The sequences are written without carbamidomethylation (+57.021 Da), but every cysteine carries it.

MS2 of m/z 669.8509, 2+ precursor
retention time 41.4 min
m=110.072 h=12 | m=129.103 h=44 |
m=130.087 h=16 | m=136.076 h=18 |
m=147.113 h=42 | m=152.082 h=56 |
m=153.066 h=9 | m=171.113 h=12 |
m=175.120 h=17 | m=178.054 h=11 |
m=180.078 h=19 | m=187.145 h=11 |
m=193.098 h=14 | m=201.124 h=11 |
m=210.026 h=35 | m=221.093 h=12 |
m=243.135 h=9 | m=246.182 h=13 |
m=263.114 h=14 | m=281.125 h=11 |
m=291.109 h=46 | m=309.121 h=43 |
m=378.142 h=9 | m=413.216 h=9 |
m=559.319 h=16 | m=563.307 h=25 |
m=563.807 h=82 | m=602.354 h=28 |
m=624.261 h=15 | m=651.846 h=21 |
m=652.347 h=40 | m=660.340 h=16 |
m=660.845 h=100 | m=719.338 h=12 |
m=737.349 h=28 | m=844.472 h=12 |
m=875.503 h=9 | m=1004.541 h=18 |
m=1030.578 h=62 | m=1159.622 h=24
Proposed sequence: (ac)-HESVELPASTVK
Probability: 80%
Competing matches: nothing close
Explained peaks:
- imm(H), 110.072
- y1-H2O+, 129.103
- y1-NH3+, 130.087
- y1+, 147.113
- a1+, 152.082
- b1+, 180.078
- internal-TV, 201.124
- internal-EL, 243.135
- y2+, 246.182
- a2+, 281.125
- b2-H2O+, 291.109
- b2+, 309.121
- b3-H2O+, 378.142
- y6+, 602.354
- b5+, 624.261
- p-H2O++, 660.845
- b6-H2O+, 719.338
- b6+, 737.349
- y8+, 844.472
- y10+, 1030.578
- y11+, 1159.622

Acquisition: The sample analysed here came from Cohnella sp. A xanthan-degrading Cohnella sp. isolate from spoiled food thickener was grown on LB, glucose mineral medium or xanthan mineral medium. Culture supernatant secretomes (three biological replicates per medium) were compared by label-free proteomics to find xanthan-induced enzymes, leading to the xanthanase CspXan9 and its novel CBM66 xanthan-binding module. Conditions of this sample: strain: 56 VKM B-36720; genome: JAZDQE000000000; material: culture supernatant (secretome); extract: in-gel tryptic digest. Proteins were subjected to digestion with trypsin. Note that the data were acquired on Q Exactive HF with HCD fragmentation.